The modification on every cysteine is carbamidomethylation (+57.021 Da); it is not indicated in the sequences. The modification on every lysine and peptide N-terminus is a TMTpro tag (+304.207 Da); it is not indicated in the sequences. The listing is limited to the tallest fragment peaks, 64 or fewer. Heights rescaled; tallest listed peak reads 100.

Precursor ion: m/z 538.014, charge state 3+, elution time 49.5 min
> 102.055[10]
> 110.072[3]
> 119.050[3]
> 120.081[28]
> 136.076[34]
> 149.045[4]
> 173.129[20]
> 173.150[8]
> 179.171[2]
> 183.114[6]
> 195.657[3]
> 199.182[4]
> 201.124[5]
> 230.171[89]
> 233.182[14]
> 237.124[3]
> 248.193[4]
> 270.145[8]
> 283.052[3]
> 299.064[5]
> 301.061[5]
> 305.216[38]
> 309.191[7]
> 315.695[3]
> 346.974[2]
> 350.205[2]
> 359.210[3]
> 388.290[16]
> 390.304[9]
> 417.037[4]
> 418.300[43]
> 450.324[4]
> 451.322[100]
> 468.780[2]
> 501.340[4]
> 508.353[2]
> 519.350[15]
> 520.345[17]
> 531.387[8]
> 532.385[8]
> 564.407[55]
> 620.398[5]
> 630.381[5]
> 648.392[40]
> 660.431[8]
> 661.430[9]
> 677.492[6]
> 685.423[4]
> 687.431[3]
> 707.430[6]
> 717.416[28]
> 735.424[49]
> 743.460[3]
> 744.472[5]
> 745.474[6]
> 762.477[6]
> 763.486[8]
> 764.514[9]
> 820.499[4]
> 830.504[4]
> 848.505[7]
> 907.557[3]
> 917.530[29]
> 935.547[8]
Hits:
1. ITESLSLLK | 50%
2. ITESLSILK | 50%
Mass alone cannot separate the I and L versions.
Precursor neutral mass: 1611.020 Da
Marked peaks for the leading candidate: 451.32 (y1) | 564.41 (y2) | 735.42 (b4) | 418.30 (b1) | 648.39 (b3) | 305.22 (whole tag) | 917.53 (b6-H2O) | 717.42 (b4-H2O) | 173.13 (internal SL-CO) | 519.35 (b2) | 102.06 (E immonium) | 390.30 (a1) | 935.55 (b6) | 848.51 (b5) | 677.49 (y3) | 707.43 (a4) | 183.11 (internal SL-H2O) | 201.12 (internal SL) | 620.40 (a3) | 630.38 (b3-H2O) | 501.34 (b2-H2O) | 830.50 (b5-H2O)

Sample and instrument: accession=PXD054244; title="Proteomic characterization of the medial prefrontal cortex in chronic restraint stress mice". The sample was prepared from Mus musculus. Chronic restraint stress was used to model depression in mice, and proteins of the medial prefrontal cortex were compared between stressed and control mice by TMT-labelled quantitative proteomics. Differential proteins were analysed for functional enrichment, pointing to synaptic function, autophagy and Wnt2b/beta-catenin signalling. Sample details: material: medial prefrontal cortex. Cleaved with trypsin. MS/MS acquired on Orbitrap Fusion Lumos.